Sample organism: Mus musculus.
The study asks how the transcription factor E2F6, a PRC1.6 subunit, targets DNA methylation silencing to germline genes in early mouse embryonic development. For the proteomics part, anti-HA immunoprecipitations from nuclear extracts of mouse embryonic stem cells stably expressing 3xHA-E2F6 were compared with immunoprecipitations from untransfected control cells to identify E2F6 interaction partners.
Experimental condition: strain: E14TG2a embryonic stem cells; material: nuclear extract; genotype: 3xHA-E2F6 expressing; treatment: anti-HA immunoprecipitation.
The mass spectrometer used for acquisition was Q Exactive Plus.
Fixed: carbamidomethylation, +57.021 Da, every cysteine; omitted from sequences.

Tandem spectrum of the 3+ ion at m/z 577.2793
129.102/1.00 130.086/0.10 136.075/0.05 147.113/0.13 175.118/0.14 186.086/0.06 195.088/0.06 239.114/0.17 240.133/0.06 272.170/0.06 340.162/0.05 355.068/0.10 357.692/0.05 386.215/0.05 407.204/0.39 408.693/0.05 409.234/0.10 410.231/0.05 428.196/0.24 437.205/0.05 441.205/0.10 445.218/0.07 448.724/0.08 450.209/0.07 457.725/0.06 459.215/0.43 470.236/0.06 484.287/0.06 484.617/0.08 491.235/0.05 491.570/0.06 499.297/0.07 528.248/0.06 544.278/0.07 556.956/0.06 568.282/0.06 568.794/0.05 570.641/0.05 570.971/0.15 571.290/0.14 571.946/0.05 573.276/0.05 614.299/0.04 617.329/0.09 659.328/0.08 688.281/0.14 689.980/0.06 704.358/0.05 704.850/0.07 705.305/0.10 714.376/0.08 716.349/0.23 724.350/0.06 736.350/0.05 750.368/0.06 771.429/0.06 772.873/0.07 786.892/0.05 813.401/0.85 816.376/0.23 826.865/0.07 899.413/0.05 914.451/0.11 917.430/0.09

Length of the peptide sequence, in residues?
Length: 15 residues.

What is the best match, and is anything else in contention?
AGRENCKTPGCLNPR
Confidence: firm

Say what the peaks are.
813.40 y7 | 459.22 b8++ | 407.20 y7++ | 428.20 internal PGCL | 716.35 y6 | 816.38 b7 | 688.28 b6 | 175.12 y1 | 914.45 y8 | 917.43 b8 | 448.72 y8-H2O++ | 659.33 y5 | 450.21 b8-H2O++ | 499.30 y4 | 528.25 b5 | 272.17 y2 | 457.73 y8++ | 408.69 b7++ | 386.22 y3 | 899.41 b8-H2O

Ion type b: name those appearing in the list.
b5, b6, b7 and b8.

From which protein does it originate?
Cell division cycle-associated protein 2 (Cdca2, Q14B71), residues 364 to 378.

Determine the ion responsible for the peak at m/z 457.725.
The peak at m/z 457.725 is the ion y8++, which here means the last 8 residues (TPGCLNPR), charge 2+.

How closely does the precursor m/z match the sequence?
The expected m/z is 577.2789, making the error +0.7 ppm.